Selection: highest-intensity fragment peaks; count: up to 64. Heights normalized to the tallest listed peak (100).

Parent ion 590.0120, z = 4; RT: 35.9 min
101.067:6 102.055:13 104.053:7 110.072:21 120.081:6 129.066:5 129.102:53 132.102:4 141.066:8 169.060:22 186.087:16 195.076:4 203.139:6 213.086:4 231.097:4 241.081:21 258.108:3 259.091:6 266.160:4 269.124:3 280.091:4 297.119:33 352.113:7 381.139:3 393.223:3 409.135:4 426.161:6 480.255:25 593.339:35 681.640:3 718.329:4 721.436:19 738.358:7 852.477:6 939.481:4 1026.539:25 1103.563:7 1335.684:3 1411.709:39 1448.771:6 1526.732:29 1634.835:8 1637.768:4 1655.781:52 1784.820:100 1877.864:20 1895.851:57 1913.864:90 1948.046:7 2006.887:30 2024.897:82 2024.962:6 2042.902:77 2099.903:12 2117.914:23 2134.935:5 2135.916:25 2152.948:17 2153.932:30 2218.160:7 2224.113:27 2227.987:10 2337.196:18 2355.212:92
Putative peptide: EGQEEEEDNRDSSMKLSFRA
How sure: 99%
Mods: none | Mass error: -2.0 ppm | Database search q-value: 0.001 | Source protein: Chromogranin-A (CHGA, P10645) | Organism: Homo sapiens | Measured neutral mass: 2356.019 Da
Marked peaks: 102.055 [a1], 104.053 [imm. M], 120.081 [imm. F], 169.060 [b2-H2O], 186.087 [internal GQ], 231.097 [internal EE-CO], 241.081 [internal EE-H2O], 258.108 [internal QE], 259.091 [internal EE], 297.119 [b3-H2O], 393.223 [y3], 426.161 [b4-H2O], 480.255 [y4], 593.339 [y5], 681.640 [y17+++], 721.436 [y6], 852.477 [y7], 1026.539 [y9], 1411.709 [y12], 1526.732 [y13], 1637.768 [y14-H2O], 1655.781 [y14], 1784.820 [y15], 1895.851 [y16-H2O], 1913.864 [y16], 2024.897 [y17-H2O], 2042.902 [y17], 2152.948 [y18-H2O], 2153.932 [y18-NH3], 2227.987 [y19]
Probable second peptide in the scan: HKSEVAHRFKDLGEENFKAL [z=4] - 132.102 [y1], 203.139 [y2], 266.160 [b2], 1335.684 [b11], 1448.771 [b12], 1634.835 [b14], 2218.160 [y19], 2224.113 [b19]

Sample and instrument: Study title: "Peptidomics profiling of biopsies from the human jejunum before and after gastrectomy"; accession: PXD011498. Source species: Homo sapiens. Sample conditions: material: jejunum biopsy tissue; extract: peptides, guanidine HCl homogenate, acetonitrile precipitation, HLB solid phase extraction, reduced and alkylated. The peptides were measured without protease digestion. Measurements were performed with Q Exactive as the instrument.